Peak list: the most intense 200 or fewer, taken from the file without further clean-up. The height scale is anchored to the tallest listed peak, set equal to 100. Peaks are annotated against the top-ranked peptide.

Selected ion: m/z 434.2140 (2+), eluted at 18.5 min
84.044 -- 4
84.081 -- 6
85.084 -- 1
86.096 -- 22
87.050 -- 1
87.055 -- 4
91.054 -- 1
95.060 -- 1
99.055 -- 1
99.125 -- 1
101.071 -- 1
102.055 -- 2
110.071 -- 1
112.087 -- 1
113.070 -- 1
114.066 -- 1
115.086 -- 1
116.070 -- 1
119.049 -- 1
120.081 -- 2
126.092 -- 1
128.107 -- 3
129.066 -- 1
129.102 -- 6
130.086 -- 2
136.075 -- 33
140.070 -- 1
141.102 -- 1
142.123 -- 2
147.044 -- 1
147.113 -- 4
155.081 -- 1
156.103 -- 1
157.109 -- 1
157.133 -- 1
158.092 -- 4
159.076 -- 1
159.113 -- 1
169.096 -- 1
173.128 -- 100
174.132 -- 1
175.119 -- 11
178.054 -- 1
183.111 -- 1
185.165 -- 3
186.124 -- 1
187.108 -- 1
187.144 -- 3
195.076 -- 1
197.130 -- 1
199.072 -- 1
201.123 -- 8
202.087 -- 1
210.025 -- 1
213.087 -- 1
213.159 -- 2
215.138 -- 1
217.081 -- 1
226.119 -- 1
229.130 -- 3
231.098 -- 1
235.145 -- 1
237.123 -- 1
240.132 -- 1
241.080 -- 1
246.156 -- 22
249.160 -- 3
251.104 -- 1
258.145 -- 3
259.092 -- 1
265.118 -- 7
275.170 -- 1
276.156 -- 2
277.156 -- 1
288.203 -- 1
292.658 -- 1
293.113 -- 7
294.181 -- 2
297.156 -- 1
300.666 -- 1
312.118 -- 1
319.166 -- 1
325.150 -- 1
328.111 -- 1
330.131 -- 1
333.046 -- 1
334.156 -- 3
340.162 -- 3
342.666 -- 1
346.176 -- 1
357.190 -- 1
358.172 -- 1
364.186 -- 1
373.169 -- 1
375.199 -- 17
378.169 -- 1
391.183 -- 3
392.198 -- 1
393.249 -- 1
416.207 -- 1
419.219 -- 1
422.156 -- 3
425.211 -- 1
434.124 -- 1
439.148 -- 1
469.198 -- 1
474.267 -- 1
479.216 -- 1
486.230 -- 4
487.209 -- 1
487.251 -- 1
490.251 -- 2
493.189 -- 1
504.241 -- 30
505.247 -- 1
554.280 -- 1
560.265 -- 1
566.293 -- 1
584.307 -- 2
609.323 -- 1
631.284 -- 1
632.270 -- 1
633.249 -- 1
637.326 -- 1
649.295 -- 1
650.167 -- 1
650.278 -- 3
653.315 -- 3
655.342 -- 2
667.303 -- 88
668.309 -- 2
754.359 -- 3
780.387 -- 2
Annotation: 175.12 = y1+, 246.16 = y2+, 375.20 = y3+, 504.24 = y4+, 667.30 = y5+, 334.16 = y5++, 780.39 = y6+, 201.12 = b2+, 364.19 = b3+, 157.11 = y1-H2O+, 158.09 = y1-NH3+, 229.13 = y2-NH3+, 357.19 = y3-H2O+, 358.17 = y3-NH3+, 486.23 = y4-H2O+, 487.21 = y4-NH3+, 649.30 = y5-H2O+, 650.28 = y5-NH3+, 325.15 = y5-H2O++, 183.11 = b2-H2O+, 346.18 = b3-H2O+, 173.13 = a2+, 425.21 = prec-H2O++, 231.10 = internal EE-CO, 241.08 = internal EE-H2O, 249.16 = internal LY-CO, 259.09 = internal EE, 265.12 = internal YE-CO, 277.16 = internal LY, 293.11 = internal YE, 312.12 = internal EEA-H2O, 330.13 = internal EEA, 422.16 = internal YEE, 493.19 = internal YEEA, 84.04 = immonium E-H2O, 86.10 = immonium L/I, 102.06 = immonium E, 112.09 = immonium R-NH3, 136.08 = immonium Y, 174.13 = a2+ isotope, 505.25 = y4+ isotope, 668.31 = y5+ isotope
Putative IDs: {"SLYEEAR": "secure"}
PTMs: none; Molecular formula: C37H58N10O14; Calculated mass: 866.4134 Da; Precursor error: +0.1 ppm; Matched intensity: 78%; Source protein: Inactive ATP-dependent zinc metalloprotease FTSHI 2 (KIW84_058165, A0A9D5APW6)
Another precursor seems to contribute: ITYVDEK, 2+, precursor 434.23. Ions: 147.11 = y1+, 215.14 = b2+, 276.16 = y2+, 391.18 = y3+, 490.25 = y4+, 653.32 = y5+, 754.36 = y6+

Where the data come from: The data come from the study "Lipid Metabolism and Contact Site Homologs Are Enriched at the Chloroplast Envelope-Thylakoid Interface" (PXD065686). The sample was sourced from Lathyrus oleraceus. Experimental condition: material: chloroplast membrane fraction; extract: sucrose gradient membrane fraction, in-gel tryptic digest. Protein cleavage by trypsin. The instrument in this experiment was Orbitrap Eclipse.